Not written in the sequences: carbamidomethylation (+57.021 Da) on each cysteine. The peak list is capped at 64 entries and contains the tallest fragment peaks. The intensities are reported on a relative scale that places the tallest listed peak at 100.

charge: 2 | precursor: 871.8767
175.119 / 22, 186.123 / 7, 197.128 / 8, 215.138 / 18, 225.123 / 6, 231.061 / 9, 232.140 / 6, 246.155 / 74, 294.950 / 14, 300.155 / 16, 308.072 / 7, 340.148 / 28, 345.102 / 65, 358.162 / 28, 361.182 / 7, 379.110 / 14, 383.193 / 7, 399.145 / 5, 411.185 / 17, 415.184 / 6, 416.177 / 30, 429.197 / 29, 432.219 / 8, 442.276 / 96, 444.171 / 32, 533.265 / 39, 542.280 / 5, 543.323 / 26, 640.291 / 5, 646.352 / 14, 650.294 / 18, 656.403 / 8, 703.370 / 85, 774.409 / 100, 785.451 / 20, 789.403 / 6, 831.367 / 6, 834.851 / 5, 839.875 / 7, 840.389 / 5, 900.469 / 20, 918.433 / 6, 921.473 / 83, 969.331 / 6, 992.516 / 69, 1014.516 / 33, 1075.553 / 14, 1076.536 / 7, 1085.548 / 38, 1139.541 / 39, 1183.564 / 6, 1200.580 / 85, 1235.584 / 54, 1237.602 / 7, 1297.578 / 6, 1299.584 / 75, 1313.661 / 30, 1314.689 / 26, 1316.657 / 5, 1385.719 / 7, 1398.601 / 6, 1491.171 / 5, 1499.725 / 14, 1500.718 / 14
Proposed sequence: DDNVCM[Oxidation]AFAGLTADAR, firm
PTMs: oxidation on M6; Elemental formula: C70H111N21O27S2; Error: -0.6 ppm
Matched peaks:
175.119: y1
246.155: y2
361.182: y3
432.219: y4
533.265: y5
646.352: y6
703.370: y7
774.409: y8
921.473: y9
992.516: y10
1139.541: y11
1299.584: y12
650.294: y12++
231.061: b2
345.102: b3
444.171: b4
969.331: b8
1075.553: y11-CH4SO
1235.584: y12-CH4SO
416.177: a4
839.875: parent-CH4SO++
197.128: int(LT-H2O)
215.138: int(LT)
308.072: int(CM[Oxidation])
379.110: int(CM[Oxidation]A)

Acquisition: The biological material was derived from Homo sapiens. Fragmentation by HCD.